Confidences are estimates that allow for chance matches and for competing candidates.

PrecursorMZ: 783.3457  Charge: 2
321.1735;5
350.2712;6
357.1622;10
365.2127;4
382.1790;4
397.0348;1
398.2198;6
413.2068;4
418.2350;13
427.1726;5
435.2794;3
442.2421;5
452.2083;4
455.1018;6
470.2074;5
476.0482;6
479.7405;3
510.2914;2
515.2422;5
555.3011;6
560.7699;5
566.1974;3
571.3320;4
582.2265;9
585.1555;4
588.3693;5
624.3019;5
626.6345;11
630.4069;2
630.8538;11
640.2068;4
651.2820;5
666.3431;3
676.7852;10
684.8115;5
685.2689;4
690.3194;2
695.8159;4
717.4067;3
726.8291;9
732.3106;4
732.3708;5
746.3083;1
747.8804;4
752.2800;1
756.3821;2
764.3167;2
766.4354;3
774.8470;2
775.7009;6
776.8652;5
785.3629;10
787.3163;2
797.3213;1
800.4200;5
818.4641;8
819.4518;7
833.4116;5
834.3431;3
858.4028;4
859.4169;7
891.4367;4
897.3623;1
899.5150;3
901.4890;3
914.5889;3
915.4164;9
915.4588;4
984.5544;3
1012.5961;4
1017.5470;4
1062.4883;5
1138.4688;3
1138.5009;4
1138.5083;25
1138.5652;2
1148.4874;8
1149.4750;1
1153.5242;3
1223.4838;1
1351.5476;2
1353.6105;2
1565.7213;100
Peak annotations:
m/z 321.17: y3
m/z 418.24: y4
m/z 858.40: y8
m/z 915.42: y9
m/z 1062.49: y10
m/z 1351.55: y12
m/z 651.28: b5
m/z 1148.49: b10
m/z 357.16: b3-H2O
m/z 774.85: precursor-NH3²⁺
Call: ITC[+57.0215]EFGSSEHPSSK 0.90
Modified residues: carbamidomethylation on C3
Molecular formula: C65H100N18O25S
Error: -3.8 ppm
Explained intensity: 13%
Backbone bonds with an ion: 6 of 13
Precursor neutral mass: 1564.677 Da
Stretches of unproven order: I1-T2, C3-E4, S7-H10, S12-K14

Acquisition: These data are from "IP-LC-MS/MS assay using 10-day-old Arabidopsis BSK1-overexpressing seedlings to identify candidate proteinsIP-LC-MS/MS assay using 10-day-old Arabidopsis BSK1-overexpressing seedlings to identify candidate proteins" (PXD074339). The sample material stems from Arabidopsis thaliana. Sample details: material: seedlings; time: 10 days; extract: anti-GFP immunoprecipitation. Proteolysis: trypsin. The mass spectrometer used was timsTOF Pro, with CID as the fragmentation method.